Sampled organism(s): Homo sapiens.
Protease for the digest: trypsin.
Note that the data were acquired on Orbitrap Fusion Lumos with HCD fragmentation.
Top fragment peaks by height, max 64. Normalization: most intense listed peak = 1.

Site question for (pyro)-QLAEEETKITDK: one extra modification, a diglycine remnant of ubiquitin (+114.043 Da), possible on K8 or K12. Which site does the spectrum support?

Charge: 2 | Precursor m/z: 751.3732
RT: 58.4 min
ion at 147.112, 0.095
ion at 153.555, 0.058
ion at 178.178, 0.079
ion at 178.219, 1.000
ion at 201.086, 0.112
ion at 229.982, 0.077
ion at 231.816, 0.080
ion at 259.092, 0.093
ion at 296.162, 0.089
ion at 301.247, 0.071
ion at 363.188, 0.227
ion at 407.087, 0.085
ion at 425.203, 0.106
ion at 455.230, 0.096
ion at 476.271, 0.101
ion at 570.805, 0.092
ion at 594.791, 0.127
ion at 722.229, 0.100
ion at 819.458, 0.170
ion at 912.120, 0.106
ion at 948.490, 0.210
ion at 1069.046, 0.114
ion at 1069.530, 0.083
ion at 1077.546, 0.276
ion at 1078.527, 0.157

y1 at 147.112, y3 at 363.188 and y4 at 476.271: consistent with K8, not with K12. Assigned site K8: (pyro)-QLAEEETK(gg)ITDK.

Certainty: 0.99
Annotated peaks: [(147.112, "y1"), (296.162, "b3"), (363.188, "y3"), (425.203, "b4"), (476.271, "y4"), (594.791, "y9-H2O++"), (819.458, "y6"), (948.490, "y7"), (1077.546, "y8")]